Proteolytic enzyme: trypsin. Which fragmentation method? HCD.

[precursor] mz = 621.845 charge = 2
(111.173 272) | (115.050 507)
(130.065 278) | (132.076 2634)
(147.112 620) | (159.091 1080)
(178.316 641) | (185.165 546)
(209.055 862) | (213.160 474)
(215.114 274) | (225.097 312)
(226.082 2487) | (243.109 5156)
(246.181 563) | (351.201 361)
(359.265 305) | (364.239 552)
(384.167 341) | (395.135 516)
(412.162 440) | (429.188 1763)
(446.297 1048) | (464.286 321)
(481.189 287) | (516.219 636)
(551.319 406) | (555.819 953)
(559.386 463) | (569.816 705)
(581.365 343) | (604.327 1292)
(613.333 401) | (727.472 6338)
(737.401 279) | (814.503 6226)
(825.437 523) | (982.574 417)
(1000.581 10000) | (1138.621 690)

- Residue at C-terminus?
  Residue: lysine (K).

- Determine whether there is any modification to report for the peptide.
  No, none.

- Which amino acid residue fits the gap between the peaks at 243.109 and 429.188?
  Measured gap 186.079 versus residue mass 186.079: a match to tryptophan (W).

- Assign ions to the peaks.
  - 147.112: y1
- 246.181: y2
- 359.265: y3
- 446.297: y4
- 559.386: y5
- 727.472: y7
- 364.239: y7 2+
- 814.503: y8
- 1000.581: y9
- 243.109: b2
- 429.188: b3
- 516.219: b4
- 982.574: y9-H2O
- 555.819: y10-H2O 2+
- 225.097: b2-H2O
- 226.082: b2-NH3
- 412.162: b3-NH3
- 215.114: a2
- 613.333: precursor-NH3 2+
- 185.165: int. IV-CO
- 213.160: int. IV
- 581.365: int. PALSIV
- 159.091: imm(W)

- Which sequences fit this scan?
  NQWSPALSIVK
Conf.: 0.99

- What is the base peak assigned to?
  Ion y9 is the peak at m/z 1000.581: the last 9 residues (WSPALSIVK), charge 1+.

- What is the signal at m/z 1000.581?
  You are looking at y9 at m/z 1000.581, which corresponds to the last 9 residues (WSPALSIVK), charge 1+.